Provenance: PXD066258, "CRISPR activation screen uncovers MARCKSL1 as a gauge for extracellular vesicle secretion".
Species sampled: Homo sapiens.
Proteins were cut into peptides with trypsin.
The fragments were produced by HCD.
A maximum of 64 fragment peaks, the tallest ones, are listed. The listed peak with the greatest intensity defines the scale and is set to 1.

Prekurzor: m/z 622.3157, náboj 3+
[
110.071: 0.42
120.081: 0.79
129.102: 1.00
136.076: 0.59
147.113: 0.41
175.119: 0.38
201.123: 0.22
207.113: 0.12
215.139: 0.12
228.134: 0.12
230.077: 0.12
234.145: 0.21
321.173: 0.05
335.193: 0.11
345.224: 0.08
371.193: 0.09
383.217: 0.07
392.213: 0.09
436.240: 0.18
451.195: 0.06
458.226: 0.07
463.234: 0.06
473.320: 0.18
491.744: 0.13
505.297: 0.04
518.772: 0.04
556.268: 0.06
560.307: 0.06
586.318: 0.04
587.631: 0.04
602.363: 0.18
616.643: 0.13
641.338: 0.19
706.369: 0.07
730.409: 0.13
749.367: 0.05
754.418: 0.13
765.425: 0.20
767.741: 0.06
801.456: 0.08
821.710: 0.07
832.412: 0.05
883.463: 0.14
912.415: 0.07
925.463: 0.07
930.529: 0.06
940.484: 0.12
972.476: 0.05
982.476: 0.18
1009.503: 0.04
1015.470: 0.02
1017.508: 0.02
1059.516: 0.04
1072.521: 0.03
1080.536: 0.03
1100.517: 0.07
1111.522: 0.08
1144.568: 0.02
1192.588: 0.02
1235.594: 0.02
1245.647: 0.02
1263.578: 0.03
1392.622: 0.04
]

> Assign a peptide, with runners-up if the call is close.
NLRQELEGC(+57.02)YEKVAR (confidence 99%)

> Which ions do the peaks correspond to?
{"136.076": "Imm-Y", "175.119": "y1", "228.134": "b2", "321.173": "b5^2", "345.224": "y3", "371.193": "int. QEL", "383.217": "y6^2", "463.234": "y7^2", "473.320": "y4", "491.744": "y8^2", "556.268": "y9^2", "602.363": "y5", "616.643": "precursor-17^3", "641.338": "b5", "754.418": "b6", "765.425": "y6", "883.463": "b7", "925.463": "y7", "940.484": "b8", "982.476": "y8", "1072.521": "a9", "1100.517": "b9", "1111.522": "y9", "1263.578": "b10", "1392.622": "b11"}

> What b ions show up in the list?
b2, b5, b6, b7, b8, b9, b10 and b11.

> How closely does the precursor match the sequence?
A theoretical m/z of 622.3160 puts the error at -0.5 ppm.

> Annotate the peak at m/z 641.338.
The ion observed at m/z 641.338 is b5. It represents the first 5 residues (NLRQE), charge 1+.